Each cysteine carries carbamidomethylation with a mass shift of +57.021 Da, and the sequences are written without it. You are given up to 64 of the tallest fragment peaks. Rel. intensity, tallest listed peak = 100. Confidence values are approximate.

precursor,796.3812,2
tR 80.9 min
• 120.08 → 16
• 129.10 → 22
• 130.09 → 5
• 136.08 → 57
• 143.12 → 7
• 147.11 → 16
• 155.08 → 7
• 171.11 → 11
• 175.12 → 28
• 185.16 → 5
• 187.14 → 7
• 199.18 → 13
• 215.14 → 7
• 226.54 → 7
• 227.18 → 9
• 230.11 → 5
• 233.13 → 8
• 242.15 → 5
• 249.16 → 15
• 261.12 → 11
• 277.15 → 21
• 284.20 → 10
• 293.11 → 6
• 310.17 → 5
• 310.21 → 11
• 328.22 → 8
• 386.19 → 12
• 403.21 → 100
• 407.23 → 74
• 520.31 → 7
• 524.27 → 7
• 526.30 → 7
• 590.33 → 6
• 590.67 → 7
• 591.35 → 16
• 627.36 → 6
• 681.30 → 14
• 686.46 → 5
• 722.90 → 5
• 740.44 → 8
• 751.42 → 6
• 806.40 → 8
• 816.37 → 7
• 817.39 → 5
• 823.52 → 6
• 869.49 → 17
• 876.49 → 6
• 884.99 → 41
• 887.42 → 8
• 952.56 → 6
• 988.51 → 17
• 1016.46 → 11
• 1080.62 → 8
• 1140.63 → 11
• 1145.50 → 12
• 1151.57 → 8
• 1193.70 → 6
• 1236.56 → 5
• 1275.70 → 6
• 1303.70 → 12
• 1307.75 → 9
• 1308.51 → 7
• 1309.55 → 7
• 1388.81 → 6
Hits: {"LGLYEEAYETFEK": "near certain, 99%"}
Modified residues: none; Mass error: +1.6 ppm; Matched intensity: 23%; Bonds covered: 8 of 12; Protein match: Tetratricopeptide repeat protein (Ferpe_1788, H9UE98); Order taken from the database: L1-G2, Y8-E9, T10-E12
Labelled peaks:
• 120.08 → 16 "F immonium"
• 129.10 → 22 "y1-18"
• 130.09 → 5 "y1-17"
• 136.08 → 57 "Y immonium"
• 143.12 → 7 "a2"
• 147.11 → 16 "y1"
• 155.08 → 7 "?"
• 171.11 → 11 "b2"
• 175.12 → 28 "?"
• 185.16 → 5 "?"
• 187.14 → 7 "?"
• 199.18 → 13 "?"
• 215.14 → 7 "?"
• 226.54 → 7 "?"
• 227.18 → 9 "?"
• 230.11 → 5 "?"
• 233.13 → 8 "?"
• 242.15 → 5 "?"
• 249.16 → 15 "?"
• 261.12 → 11 "?"
• 277.15 → 21 "?"
• 284.20 → 10 "b3"
• 293.11 → 6 "?"
• 310.17 → 5 "?"
• 310.21 → 11 "?"
• 328.22 → 8 "?"
• 386.19 → 12 "?"
• 403.21 → 100 "?"
• 407.23 → 74 "?"
• 520.31 → 7 "?"
• 524.27 → 7 "y4"
• 526.30 → 7 "?"
• 590.33 → 6 "?"
• 590.67 → 7 "?"
• 591.35 → 16 "?"
• 627.36 → 6 "?"
• 681.30 → 14 "?"
• 686.46 → 5 "?"
• 722.90 → 5 "?"
• 740.44 → 8 "?"
• 751.42 → 6 "?"
• 806.40 → 8 "?"
• 816.37 → 7 "y6"
• 817.39 → 5 "?"
• 823.52 → 6 "?"
• 869.49 → 17 "?"
• 876.49 → 6 "?"
• 884.99 → 41 "?"
• 887.42 → 8 "y7"
• 952.56 → 6 "?"
• 988.51 → 17 "?"
• 1016.46 → 11 "y8"
• 1080.62 → 8 "?"
• 1140.63 → 11 "?"
• 1145.50 → 12 "y9"
• 1151.57 → 8 "?"
• 1193.70 → 6 "?"
• 1236.56 → 5 "?"
• 1275.70 → 6 "?"
• 1303.70 → 12 "?"
• 1307.75 → 9 "?"
• 1308.51 → 7 "?"
• 1309.55 → 7 "?"
• 1388.81 → 6 "?"
Likely interfering peptide: IITIYPNADPSFIK (2+, m/z 796.44): 227.18 -> b2, 328.22 -> b3, 591.35 -> y5, 988.51 -> y9, 1151.57 -> y10

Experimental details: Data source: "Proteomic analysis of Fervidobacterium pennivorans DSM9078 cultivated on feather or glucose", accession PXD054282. Species of origin: Fervidobacterium pennivorans DSM 9078. Sample details: strain: DSM 9078; genome: CP003260. The proteins were cleaved with trypsin. Spectra from Orbitrap Exploris 480.